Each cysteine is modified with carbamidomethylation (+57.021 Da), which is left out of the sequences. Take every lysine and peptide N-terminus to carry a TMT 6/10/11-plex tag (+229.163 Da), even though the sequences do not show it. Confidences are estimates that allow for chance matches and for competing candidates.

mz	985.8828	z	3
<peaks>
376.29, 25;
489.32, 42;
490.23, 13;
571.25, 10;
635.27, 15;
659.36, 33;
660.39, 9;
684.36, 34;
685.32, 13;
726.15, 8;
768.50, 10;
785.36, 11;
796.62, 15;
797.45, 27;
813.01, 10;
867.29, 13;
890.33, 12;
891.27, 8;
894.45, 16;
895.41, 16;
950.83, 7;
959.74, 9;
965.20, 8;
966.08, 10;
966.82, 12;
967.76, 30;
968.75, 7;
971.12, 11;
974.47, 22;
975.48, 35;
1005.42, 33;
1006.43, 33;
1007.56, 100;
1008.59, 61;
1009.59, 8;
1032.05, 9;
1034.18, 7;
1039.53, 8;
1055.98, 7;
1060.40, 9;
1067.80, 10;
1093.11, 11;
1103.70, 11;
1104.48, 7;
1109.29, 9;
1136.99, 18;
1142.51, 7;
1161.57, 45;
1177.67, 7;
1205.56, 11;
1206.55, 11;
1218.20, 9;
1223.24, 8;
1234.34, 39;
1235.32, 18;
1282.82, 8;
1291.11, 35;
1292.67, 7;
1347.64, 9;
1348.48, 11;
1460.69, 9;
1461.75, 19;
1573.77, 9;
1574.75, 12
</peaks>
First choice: VLEIPLLPENNMSASIDCAGILK [confident]
Molecular formula: C125[13C]8H225N29[15N]2O39S2 | Precursor mass error: +1.3 ppm | Share of listed intensity explained: 57% | Bonds covered: 14 of 22 | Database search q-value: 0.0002 | Protein: Nuclear factor of activated T-cells, cytoplasmic 3 (Nfatc3, P97305) | Location: 520-542 | Precursor neutral mass: 2954.627 Da | Order not fixed by the main ion series: V1-E3, P5-L6, P8-N10, S13-A14, S15-I16, C18-A19
What each peak is:
* 1007.56 = b7
* 1008.59 = b7 M+1
* 489.32 = y2
* 1234.34 = b21^2
* 1291.11 = b22^2
* 975.48 = y16^2
* 684.36 = b4
* 659.36 = y4
* 1005.42 = y7
* 797.45 = b12^2
* 376.29 = y1
* 1461.75 = b11
* 1136.99 = y19^2
* 894.45 = b6
* 685.32 = b4 M+1
* 490.23 = y2 M+1
* 890.33 = y6
* 1574.75 = b12-H2O
* 1205.56 = y9
* 571.25 = b3
* 966.08 = y16-H2O^2
* 1347.64 = b10
* 660.39 = y4 M+1
* 891.27 = y6 M+1
* 1177.67 = b20^2

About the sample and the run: Species sampled: Mus musculus. Liver proteomes from male and female mice of 58 Collaborative Cross inbred strains were profiled to study genetic and sex regulation of protein abundance and map protein QTLs. Samples were multiplexed in twelve TMT11plex sets with a pooled reference channel, each fractionated before LC-MS/MS. Sample details: material: liver; strain: Collaborative Cross inbred strains (mixed); mixed: 10 Collaborative Cross mice of both sexes plus pooled reference channel. Proteolysis: trypsin. Precursors were fragmented using CID; instrument: Orbitrap Fusion Lumos. Fragment m/z values are accurate only to about 0.5.